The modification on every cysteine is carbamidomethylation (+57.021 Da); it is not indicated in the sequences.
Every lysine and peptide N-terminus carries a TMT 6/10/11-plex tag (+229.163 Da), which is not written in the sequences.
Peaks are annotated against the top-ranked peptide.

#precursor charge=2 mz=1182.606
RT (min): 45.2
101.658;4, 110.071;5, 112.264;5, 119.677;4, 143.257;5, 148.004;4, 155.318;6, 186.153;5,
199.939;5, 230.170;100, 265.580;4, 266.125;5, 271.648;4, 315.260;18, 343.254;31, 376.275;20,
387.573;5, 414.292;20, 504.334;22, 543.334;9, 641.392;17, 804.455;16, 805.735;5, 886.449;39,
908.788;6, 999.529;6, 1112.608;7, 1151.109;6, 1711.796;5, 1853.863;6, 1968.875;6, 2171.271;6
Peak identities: 376.275 y1 +K, 504.334 y2 +Q, 641.392 y3 +H, 804.455 y4 +Y, 343.254 b1 +I, 414.292 b2 +A, 543.334 b3 +E, 886.449 b6 +NND, 999.529 b7 +L, 1112.608 b8 +L, 315.260 a1, 266.125 int(HQ), 110.071 immonium H, 230.170 intact tag
Candidate sequences:
1) IAENNDLLWM(ox)DYHQK: very strong
PTMs: oxidation on M10
Molecular formula: C100[13C]8H164N24[15N]2O31S
Calculated mass: 2363.1986 Da
Source protein: Myc box-dependent-interacting protein 1 (Bin1, O08539)
Location: 103-117
Measured neutral mass: 2363.197 Da

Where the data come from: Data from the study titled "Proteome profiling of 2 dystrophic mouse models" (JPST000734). The sample under study is from Mus musculus. The proteins were cleaved with trypsin. Acquisition details: instrument Q Exactive, fragmentation HCD.